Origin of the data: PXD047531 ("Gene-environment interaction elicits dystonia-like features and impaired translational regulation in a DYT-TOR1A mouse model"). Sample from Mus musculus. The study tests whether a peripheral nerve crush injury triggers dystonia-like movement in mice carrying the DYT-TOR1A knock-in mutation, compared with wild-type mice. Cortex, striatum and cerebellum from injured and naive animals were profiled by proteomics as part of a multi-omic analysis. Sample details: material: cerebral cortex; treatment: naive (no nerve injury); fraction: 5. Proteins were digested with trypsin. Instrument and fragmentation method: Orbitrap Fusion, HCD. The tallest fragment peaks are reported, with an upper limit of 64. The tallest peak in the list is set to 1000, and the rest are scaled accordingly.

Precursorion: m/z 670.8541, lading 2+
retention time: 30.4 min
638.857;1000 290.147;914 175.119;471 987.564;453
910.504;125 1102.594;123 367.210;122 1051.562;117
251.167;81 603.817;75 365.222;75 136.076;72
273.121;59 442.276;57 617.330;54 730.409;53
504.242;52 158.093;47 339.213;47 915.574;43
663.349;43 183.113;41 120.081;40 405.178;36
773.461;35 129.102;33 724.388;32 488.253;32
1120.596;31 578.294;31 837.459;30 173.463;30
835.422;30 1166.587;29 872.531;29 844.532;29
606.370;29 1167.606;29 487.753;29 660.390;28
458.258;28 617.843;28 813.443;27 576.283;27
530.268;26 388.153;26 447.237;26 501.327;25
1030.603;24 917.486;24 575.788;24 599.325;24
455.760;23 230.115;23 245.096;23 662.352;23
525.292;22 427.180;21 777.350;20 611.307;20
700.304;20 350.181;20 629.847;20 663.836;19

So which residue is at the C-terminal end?
R, arginine.

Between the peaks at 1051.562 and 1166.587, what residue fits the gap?
A difference of 115.025 is observed; it matches aspartate (D), residue mass 115.027.

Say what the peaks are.
| m/z | ion |
|---|---|
| 638.857 | precursor-CH4SO++ |
| 290.147 | y2 |
| 175.119 | y1 |
| 987.564 | b9-CH4SO |
| 910.504 | y8-CH4SO |
| 1102.594 | b10-CH4SO |
| 367.210 | b3 |
| 1051.562 | b9 |
| 273.121 | y2-NH3 |
| 617.330 | y5 |
| 730.409 | y6 |
| 504.242 | y4 |
| 158.093 | y1-NH3 |
| 339.213 | a3 |
| 183.113 | a2 |
| 405.178 | y3 |
| 724.388 | b6 |
| 488.253 | y8++ isotope |
| 837.459 | b7 |
| 1166.587 | b10 |
| 872.531 | b8-CH4SO |
| 487.753 | y8++ |
| 813.443 | y7-CH4SO |
| 388.153 | y3-NH3 |
| 447.237 | b4-NH3 |
| 599.325 | y5-H2O |
| 245.096 | int PM[Oxidation] |
| 662.352 | precursor-NH3++ |
| 611.307 | b5 |
| 350.181 | b3-NH3 |

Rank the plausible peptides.
[Gln->pyro-Glu]-QVRPM[Oxidation]LLVDDR - 0.99

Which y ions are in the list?
y1, y2, y3, y4, y5, y6 and y8.

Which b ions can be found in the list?
b3, b5, b6, b7, b9 and b10.

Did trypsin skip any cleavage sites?
The peptide contains none.